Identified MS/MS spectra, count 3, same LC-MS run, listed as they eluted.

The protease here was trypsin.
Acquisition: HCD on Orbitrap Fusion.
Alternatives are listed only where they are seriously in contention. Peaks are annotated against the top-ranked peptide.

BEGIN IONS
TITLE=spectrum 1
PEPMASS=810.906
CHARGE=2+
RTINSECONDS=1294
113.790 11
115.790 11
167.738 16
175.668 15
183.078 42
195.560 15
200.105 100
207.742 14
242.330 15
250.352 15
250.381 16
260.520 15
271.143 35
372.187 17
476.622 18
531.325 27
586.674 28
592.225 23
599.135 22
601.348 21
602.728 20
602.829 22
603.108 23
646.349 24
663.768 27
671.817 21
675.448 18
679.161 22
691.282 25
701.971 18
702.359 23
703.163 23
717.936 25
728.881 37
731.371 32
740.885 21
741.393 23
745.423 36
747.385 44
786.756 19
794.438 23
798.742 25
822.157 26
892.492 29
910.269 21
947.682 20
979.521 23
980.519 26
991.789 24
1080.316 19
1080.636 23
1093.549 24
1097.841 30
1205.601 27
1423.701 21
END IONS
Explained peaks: 531.325 = y5 | 646.349 = y6 +D | 745.423 = y7 +V | 892.492 = y8 +F | 979.521 = y9 +S | 1093.549 = y10 +N | 200.105 = b2 +AQ | 271.143 = b3 +A | 702.359 = y13-H2O++ | 183.078 = b2-NH3 | 980.519 = y9 13C
Top hit: AQAEQNSFVDAELAK (prob. 99%)
PTMs: none
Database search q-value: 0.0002

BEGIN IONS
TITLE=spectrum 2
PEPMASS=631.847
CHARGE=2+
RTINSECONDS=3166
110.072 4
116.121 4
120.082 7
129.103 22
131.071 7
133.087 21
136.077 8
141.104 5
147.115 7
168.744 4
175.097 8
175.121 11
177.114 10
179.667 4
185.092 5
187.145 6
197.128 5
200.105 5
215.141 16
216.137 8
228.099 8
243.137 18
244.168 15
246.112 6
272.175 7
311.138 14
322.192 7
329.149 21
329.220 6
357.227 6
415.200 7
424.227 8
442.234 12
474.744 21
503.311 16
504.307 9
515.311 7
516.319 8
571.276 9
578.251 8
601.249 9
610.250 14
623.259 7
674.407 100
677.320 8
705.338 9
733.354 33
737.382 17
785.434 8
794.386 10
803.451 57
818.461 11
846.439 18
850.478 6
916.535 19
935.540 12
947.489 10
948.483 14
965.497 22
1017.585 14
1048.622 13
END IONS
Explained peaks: 175.121 = y1 +R | 322.192 = y2 +F | 674.407 = y6 | 803.451 = y7 +E | 916.535 = y8 +L | 1017.585 = y9 +T | 246.112 = b3 +SGT | 785.434 = y7-H2O | 228.099 = b3-H2O | 329.149 = b4-H2O | 442.234 = b5-H2O | 571.276 = b6-H2O | 120.082 = immonium F
Top hit: SGTTLEPAIAFR (prob. 99%)
PTMs: none
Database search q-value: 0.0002
Further peaks fit a co-eluting peptide: LWDLTTGTTTR/2 at m/z 632.84, with 415.200 = b3 | 737.382 = y7 | 850.478 = y8 | 965.497 = y9

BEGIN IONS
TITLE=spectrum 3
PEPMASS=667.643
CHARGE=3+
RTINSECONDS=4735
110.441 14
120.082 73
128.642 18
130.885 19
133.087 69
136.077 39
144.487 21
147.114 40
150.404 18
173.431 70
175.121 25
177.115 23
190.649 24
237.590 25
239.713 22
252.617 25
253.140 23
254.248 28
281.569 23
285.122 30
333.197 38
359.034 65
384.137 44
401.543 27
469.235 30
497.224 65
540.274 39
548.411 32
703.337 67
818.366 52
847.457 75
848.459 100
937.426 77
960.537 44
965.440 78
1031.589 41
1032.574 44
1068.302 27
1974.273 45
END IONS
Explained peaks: 147.114 = y1 +K | 540.274 = y4 +TYE | 703.337 = y5 +Y | 818.366 = y6 +D | 965.440 = y7 +F | 384.137 = b3 +MHD | 497.224 = b4 +I | 937.426 = b8 | 120.082 = immonium F | 136.077 = immonium Y
Top hit: MHDIPVDEVFDYTYEK (prob. 99%)
PTMs: none
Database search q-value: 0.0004